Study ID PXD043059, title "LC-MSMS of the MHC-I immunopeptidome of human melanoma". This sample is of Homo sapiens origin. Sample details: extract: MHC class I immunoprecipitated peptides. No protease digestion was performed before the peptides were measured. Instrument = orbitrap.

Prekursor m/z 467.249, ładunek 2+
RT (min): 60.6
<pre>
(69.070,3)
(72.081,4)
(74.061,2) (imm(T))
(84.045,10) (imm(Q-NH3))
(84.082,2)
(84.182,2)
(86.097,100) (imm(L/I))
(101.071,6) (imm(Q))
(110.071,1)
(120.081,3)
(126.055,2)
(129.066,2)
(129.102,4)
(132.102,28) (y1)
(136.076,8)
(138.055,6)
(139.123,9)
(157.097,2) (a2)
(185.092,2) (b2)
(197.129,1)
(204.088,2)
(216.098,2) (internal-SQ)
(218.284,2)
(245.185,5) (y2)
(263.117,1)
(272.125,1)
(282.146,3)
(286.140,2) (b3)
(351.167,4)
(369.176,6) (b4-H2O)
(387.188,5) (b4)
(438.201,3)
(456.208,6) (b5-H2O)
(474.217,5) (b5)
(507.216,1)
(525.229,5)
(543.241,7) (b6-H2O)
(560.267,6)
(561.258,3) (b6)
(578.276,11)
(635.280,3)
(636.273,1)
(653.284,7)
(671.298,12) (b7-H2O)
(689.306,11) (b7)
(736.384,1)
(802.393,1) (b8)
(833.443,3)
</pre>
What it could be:
  SPTTSSQIL	secure
Elemental formula: C39H68N10O16
Share of listed intensity explained: 68%
Bond coverage: 7 of 8
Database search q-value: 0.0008
Measured neutral mass: 932.483 Da